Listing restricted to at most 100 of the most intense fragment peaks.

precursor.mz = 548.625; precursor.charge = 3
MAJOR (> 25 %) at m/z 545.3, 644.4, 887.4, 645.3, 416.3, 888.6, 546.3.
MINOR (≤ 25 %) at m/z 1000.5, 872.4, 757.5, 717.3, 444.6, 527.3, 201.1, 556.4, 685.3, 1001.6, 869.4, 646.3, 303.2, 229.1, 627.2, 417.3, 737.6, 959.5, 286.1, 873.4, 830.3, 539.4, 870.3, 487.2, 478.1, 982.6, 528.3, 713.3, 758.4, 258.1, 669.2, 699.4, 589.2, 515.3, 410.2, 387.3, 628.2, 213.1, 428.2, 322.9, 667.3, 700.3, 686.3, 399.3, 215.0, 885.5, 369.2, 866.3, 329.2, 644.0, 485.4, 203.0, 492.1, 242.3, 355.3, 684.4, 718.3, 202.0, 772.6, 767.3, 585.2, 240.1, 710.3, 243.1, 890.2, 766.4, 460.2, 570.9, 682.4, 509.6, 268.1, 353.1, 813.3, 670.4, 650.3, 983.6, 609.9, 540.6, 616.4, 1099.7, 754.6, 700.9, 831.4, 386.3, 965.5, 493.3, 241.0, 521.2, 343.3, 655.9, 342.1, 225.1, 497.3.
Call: GLKEQESDIVELQR
Conf.: 99%
Not ruled out: none in contention
PTMs: none
Formula: C69H118N20O26
Theoretical neutral mass: 1642.8526 Da
Precursor neutral mass: 1642.853 Da
Residues whose order the peaks leave open: G1-E4, Q13-R14
Labelled peaks:
m/z 303.2: y2
m/z 416.3: y3
m/z 545.3: y4
m/z 644.4: y5
m/z 757.5: y6
m/z 872.4: y7
m/z 959.5: y8
m/z 428.2: b4
m/z 556.4: b5
m/z 685.3: b6
m/z 887.4: b8
m/z 444.6: b8^2+
m/z 1000.5: b9
m/z 1099.7: b10
m/z 527.3: y4-H2O
m/z 667.3: b6-H2O
m/z 869.4: b8-H2O
m/z 417.3: y3 13C
m/z 546.3: y4 13C
m/z 645.3: y5 13C
m/z 686.3: b6 13C
m/z 758.4: y6 13C
m/z 870.3: b8-H2O 13C
m/z 873.4: y7 13C
m/z 888.6: b8 13C
m/z 1001.6: b9 13C

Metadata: Derived from Arabidopsis thaliana. Sample conditions: genotype: DCS6 overexpression (YFP tag); treatment: immunoprecipitation bait DCS6 (YFP tag). Proteins were cut into peptides with trypsin. For these measurements the instrument was Orbitrap Fusion and fragmentation was done by HCD. MS2 resolution: low (0.5 m/z tolerance).